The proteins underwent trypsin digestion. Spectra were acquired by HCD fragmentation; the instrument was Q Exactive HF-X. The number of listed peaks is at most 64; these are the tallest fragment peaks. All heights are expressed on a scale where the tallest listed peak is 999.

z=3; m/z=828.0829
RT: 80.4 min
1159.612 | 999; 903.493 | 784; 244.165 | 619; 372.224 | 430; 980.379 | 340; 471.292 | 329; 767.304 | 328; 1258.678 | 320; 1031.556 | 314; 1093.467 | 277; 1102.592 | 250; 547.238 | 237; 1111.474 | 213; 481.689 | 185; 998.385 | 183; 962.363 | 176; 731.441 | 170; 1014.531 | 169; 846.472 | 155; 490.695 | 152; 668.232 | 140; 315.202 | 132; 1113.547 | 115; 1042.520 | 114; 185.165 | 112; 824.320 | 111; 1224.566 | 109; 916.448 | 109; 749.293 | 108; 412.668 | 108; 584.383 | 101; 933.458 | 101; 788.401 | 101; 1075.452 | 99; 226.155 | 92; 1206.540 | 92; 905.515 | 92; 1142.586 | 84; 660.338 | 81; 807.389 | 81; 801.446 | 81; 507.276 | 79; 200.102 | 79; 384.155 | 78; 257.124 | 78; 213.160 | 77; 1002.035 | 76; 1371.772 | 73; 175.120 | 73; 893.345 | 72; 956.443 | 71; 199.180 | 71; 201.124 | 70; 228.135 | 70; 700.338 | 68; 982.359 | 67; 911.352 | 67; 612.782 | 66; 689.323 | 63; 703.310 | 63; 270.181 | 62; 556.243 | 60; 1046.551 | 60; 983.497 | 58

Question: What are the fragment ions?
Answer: y2 +PK = 244.165 | y3 +A = 315.202 | y4 +G = 372.224 | y5 +V = 471.292 | y6 +I = 584.383 | y7 +F = 731.441 | y8 +D = 846.472 | y9 +G = 903.493 | y10 +Q = 1031.556 | y11 +A = 1102.592 | y12 +G = 1159.612 | y13 +V = 1258.678 | y14 +L = 1371.772 | b6 = 668.232 | b7 +V = 767.304 | b8 +G = 824.320 | b9 +S = 911.352 | b10 +S = 998.385 | b11 +L = 1111.474 | b12 +L = 1224.566 | y2-H2O = 226.155 | y10-NH3 = 1014.531 | y10-H2O++ = 507.276 | y12-NH3 = 1142.586 | b7-CH4SO = 703.310 | b7-H2O = 749.293 | b9-H2O = 893.345 | b10-H2O = 980.379 | b11-H2O = 1093.467 | b12-H2O = 1206.540 | int. LV-CO = 185.165 | int. AQ = 200.102 | int. SL = 201.124 | int. LV = 213.160 | int. AVG = 228.135 | int. GAQ = 257.124 | int. LVG = 270.181

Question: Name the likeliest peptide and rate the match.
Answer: TSTC[+57.0215]M[+15.9949]AVGSSLLVGAQGDFIVGAPK, probability 0.99

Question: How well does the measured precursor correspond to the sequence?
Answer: The theoretical value, m/z 828.0821, yields a relative error of +1.0 ppm.

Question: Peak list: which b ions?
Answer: b6, b7, b8, b9, b10, b11 and b12.

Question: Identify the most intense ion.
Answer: The peak at m/z 1159.612 belongs to y12, i.e. the last 12 residues (GAQGDFIVGAPK), charge 1+.

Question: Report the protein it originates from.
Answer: Voltage dependent anion channel (VDAC, D8LG27), residues 176 to 200.